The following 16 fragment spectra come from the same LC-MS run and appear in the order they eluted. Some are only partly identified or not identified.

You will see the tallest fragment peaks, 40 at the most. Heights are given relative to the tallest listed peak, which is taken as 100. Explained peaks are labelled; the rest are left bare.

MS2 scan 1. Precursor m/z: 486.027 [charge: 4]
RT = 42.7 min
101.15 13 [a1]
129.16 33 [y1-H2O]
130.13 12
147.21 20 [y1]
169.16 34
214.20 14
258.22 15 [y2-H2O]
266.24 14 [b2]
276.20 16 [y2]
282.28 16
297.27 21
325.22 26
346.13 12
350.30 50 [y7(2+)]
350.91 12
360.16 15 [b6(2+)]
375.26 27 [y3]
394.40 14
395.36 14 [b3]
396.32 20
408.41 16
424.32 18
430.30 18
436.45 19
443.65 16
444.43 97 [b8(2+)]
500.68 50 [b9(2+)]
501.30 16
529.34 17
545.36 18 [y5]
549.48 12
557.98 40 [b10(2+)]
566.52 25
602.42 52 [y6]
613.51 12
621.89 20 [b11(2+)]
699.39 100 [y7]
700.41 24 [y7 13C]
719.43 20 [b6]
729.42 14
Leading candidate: KHQ(deam)KPVPALNQPGGIVEK
Certainty: 70%
Close rivals: KHQKPVPALN(deam)QPGGIVEK (confidence 20%)
Too few site-determining ions to place the modification firmly.

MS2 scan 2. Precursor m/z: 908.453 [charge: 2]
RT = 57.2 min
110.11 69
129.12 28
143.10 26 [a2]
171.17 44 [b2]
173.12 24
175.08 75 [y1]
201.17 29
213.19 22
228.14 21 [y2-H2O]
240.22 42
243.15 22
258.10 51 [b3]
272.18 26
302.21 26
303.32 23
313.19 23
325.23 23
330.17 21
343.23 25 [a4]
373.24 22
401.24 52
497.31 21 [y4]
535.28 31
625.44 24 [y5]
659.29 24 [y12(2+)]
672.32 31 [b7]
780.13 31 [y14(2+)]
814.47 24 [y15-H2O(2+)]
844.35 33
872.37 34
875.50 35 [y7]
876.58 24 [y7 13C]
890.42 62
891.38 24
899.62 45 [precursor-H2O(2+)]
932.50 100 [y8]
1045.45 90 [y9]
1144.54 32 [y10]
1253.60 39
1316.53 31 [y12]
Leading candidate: VASIEGDVLGSYQH(cam)GAR
Certainty: 35%
Close rivals: VASLEGDVLGSYQH(cam)GAR (confidence 35%)
The I/L forms fit the peaks equally well.

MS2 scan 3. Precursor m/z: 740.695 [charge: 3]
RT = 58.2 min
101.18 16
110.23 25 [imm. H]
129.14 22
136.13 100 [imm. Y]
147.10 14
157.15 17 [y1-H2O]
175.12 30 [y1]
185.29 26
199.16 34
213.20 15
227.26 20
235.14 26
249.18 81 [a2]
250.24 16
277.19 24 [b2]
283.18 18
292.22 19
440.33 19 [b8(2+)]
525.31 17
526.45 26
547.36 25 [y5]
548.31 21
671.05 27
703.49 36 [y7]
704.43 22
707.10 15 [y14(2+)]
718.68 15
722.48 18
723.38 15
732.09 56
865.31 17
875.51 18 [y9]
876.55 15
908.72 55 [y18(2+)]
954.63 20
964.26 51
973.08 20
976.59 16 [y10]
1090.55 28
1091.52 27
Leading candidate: IYQSTTNAHIN(deam)TGDGVGMAIR
Certainty: 40%
Close rivals: IYQSTTNAHIN(deam)TGDGVGMALR (confidence 40%); IYQSTTN(deam)AHINTGDGVGMAIR (confidence 15%)

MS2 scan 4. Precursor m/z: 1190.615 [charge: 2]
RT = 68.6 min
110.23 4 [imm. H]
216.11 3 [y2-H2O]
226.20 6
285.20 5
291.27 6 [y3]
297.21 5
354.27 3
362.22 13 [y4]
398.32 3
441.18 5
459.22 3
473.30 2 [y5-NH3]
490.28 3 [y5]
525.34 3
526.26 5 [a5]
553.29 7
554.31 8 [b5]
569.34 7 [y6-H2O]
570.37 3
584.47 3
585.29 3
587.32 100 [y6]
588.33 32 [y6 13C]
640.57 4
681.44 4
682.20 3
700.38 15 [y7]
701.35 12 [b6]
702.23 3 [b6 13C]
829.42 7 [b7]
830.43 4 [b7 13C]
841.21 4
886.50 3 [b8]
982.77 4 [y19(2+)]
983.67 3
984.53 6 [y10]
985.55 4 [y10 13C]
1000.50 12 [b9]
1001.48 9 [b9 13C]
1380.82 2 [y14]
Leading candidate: SQ(deam)TVHFQGNPVTVANVIPQAGSK
Certainty: 40%
Close rivals: SQTVHFQ(deam)GNPVTVANVIPQAGSK (confidence 15%)
Too few site-determining ions to place the modification firmly.

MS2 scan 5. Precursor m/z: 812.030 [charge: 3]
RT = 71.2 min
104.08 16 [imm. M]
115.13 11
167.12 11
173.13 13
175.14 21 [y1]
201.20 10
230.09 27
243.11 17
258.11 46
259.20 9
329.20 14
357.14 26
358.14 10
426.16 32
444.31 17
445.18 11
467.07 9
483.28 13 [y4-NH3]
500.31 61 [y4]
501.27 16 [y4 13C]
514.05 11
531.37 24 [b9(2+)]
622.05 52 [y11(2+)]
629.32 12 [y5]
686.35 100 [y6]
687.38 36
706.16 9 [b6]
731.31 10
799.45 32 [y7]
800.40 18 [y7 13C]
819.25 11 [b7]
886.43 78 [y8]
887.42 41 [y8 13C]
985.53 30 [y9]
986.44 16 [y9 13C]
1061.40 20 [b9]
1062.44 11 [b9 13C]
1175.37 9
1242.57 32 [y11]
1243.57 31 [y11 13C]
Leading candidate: SN(deam)QNTC(cam)INQMPC(cam)VSLGEPVER
Certainty: 40%
Close rivals: SNQN(deam)TC(cam)INQMPC(cam)VSLGEPVER (confidence 35%); SNQ(deam)NTC(cam)INQMPC(cam)VSLGEPVER (confidence 10%); SNQNTC(cam)IN(deam)QMPC(cam)VSLGEPVER (confidence 5%)
Too few site-determining ions to place the modification firmly.

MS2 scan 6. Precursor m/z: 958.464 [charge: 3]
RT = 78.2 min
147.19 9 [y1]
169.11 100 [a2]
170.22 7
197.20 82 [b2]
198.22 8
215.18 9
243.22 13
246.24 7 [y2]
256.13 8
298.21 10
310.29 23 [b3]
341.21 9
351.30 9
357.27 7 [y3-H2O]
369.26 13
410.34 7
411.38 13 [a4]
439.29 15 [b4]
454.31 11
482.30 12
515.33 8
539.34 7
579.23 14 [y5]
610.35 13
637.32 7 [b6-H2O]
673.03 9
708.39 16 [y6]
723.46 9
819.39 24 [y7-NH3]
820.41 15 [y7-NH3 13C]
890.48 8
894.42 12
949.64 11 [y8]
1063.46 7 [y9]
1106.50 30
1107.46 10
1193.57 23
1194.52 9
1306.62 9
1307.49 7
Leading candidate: (+26)-AVIESENSAERDQLLENLQEGM(ox)EVK
Certainty: 40%

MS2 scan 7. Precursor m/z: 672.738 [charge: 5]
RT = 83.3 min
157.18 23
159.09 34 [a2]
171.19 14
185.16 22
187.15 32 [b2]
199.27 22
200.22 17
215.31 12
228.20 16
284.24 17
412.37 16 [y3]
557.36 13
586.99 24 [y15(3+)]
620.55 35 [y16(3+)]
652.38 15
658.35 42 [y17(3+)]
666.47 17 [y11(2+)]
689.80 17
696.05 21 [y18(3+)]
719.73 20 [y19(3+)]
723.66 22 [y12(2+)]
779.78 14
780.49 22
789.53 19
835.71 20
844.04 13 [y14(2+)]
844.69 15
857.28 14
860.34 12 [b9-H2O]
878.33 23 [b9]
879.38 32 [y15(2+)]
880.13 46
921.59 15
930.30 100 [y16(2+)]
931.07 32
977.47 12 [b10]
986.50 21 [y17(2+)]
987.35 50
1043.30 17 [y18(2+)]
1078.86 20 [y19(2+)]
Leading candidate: DAN(deam)DTGSTDVQVALLTAQINHLQGHFAEHKK
Certainty: 75%

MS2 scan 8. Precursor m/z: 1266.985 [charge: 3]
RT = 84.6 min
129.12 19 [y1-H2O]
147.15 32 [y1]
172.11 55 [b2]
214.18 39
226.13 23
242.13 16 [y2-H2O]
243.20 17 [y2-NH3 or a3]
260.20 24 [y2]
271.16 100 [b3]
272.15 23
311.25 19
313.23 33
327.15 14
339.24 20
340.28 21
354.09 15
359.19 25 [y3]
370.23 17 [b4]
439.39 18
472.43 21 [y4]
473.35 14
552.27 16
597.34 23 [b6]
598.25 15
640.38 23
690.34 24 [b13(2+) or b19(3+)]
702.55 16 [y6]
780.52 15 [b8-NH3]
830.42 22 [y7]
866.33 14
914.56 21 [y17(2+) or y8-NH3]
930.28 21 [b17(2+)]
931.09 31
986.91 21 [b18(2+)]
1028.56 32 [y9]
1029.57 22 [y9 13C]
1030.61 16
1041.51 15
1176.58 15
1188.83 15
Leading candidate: GNVVNLSLGFSH(cam)PVDHQLPAGITAEC(cam)PTQTEIVLK
Certainty: 40%
Close rivals: GNVVNLSLGFSHPVDH(cam)QLPAGITAEC(cam)PTQTEIVLK (confidence 25%)
Too few site-determining ions to place the modification firmly.

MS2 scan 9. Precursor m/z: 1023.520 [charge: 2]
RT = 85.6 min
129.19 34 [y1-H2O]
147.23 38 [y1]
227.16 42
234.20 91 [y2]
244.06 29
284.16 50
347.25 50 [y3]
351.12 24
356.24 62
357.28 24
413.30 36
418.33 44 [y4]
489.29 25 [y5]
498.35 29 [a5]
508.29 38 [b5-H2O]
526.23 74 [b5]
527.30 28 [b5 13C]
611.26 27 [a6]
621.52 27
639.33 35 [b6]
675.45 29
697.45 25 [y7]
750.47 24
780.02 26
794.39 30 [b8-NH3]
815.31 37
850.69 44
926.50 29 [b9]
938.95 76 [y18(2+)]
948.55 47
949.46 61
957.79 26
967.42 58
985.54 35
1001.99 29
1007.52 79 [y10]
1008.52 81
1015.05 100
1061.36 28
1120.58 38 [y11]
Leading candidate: LGPEEITADIPNVGEAALSK, carrying a sodium ion in place of a proton (+21.982 Da) at an undetermined site
Certainty: 90%

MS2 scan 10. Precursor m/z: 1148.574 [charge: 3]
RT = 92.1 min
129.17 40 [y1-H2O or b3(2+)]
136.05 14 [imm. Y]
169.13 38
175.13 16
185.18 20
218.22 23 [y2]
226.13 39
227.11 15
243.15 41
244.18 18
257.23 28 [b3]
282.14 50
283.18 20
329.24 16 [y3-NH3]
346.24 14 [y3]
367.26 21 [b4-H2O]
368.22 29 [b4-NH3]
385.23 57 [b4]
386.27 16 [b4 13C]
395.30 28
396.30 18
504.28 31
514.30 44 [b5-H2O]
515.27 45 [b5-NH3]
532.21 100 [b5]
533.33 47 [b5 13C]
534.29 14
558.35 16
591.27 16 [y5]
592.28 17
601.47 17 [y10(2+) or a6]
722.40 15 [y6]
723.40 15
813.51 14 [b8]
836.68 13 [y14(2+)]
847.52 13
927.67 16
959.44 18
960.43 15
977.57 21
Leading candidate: AANKFPAIIYGGSEAPIAIELDHDQVMNMQAK selected as M+1
Certainty: 75%
Close rivals: AANKFPAIIYGGSEAPIAIELDHDQVMN(deam)MQAK (confidence 5%); AANKFPAIIYGGSEAPIAIELDHDQ(deam)VMNMQAK (confidence 5%)

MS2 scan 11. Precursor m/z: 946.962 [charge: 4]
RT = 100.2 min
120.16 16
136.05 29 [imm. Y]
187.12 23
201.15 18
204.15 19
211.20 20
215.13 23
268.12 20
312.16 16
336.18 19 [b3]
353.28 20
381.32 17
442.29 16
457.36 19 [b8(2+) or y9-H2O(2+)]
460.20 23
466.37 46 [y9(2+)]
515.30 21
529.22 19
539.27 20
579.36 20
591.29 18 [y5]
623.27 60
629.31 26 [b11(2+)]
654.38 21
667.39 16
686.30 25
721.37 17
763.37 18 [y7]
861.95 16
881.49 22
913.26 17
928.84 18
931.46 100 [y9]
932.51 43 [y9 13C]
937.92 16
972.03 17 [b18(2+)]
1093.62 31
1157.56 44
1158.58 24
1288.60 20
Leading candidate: DGYYEVSVDKTN(deam)GEVTLAGGATSPLTGGLPATATEDVK
Certainty: 60%

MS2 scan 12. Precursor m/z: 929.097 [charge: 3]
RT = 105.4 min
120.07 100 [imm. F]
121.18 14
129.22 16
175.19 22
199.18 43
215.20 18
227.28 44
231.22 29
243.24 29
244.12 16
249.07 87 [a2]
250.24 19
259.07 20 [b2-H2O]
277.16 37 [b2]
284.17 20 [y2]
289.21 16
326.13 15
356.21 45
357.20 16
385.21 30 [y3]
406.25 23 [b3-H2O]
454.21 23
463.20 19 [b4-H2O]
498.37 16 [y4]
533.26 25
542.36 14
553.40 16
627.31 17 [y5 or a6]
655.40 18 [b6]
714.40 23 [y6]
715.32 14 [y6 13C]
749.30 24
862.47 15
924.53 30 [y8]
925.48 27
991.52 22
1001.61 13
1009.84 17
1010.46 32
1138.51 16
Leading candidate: EFFGSSQLSQFMDQNN(deam)PLSEITHK
Certainty: 20%
Close rivals: EFFGSSQ(deam)LSQFMDQNNPLSEITHK (confidence 20%); EFFGSSQLSQFMDQN(deam)NPLSEITHK (confidence 15%); EFFGSSQLSQFMDQ(deam)NNPLSEITHK (confidence 10%)
Too few site-determining ions to place the modification firmly.

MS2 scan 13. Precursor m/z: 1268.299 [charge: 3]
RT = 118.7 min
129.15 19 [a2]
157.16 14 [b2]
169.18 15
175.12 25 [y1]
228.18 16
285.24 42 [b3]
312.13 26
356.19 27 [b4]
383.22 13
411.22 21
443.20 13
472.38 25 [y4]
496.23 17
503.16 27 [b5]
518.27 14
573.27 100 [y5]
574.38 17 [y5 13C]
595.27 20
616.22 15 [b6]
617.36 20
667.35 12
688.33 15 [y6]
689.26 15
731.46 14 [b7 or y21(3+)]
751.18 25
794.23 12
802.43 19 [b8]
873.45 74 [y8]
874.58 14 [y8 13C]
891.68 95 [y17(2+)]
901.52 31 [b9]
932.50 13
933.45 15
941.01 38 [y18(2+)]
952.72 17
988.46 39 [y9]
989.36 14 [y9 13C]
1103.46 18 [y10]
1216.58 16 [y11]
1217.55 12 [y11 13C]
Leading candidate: GVQAM(ox)LDAVIDYLPSPVDVPAINGILDDGKDTPAER with a sodium ion in place of a proton (+21.982 Da); the site is not settled
Certainty: 90%

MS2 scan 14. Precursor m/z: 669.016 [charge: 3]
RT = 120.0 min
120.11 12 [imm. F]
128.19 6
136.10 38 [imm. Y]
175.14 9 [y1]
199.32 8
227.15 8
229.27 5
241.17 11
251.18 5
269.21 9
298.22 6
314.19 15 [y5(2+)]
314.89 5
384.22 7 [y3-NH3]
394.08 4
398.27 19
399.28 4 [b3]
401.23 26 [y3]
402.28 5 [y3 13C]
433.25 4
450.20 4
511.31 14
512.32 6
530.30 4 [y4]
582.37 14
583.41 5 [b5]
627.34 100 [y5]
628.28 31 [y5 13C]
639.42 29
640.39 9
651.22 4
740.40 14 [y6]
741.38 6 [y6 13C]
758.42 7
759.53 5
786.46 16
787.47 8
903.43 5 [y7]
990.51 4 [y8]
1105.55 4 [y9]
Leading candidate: (carb)-ILELAGFLDSYIPEPER
Certainty: 35%
Close rivals: (carb)-IIELAGFLDSYIPEPER (confidence 35%)
The I/L forms fit the peaks equally well.

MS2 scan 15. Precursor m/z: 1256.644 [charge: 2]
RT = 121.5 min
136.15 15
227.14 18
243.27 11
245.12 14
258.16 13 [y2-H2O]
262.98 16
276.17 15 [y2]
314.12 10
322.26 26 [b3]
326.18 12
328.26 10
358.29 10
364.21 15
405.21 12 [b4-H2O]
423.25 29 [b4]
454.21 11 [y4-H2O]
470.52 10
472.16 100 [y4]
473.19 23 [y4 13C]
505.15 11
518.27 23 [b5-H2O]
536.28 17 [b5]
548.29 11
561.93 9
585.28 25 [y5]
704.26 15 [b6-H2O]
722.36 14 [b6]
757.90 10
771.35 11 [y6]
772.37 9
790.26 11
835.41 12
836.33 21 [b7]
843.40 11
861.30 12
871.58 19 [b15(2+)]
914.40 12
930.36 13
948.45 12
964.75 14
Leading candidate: AIHTLWNVLDELDQAWLPVEK with a sodium ion in place of a proton (+21.982 Da) (unlocalised)
Certainty: 90%

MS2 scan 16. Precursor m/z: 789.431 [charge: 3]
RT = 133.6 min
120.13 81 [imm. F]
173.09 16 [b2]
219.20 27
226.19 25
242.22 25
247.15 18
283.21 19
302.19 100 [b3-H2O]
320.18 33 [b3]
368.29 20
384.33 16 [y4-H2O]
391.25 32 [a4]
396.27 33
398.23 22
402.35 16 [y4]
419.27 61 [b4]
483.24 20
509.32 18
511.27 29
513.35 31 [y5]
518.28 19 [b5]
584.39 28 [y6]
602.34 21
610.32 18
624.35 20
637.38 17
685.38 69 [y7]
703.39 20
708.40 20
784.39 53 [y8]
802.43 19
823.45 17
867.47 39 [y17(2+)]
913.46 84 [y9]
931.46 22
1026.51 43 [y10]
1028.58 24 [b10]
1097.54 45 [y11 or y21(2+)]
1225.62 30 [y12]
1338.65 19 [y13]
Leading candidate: ATFVVDPQGIIQAIEVTAE(-h2o)GIGR
Certainty: 65%
Close rivals: ATFVVDPQGIIQAIEVT(-h2o)AEGIGR (confidence 15%)
Too few site-determining ions to place the modification firmly.

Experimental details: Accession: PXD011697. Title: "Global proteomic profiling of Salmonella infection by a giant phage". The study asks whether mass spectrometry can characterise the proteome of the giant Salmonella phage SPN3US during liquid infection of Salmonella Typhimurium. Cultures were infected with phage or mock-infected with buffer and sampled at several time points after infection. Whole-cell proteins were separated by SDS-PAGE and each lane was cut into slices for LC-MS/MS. Conditions of this sample: organism: Salmonella enterica serovar Typhimurium; material: cells; medium: M9CA medium with glucose. Enzymatic digestion was performed using trypsin. Measurements were performed with Orbitrap Fusion Lumos as the instrument. Low-resolution MS/MS; allow 0.5 m/z on fragment masses.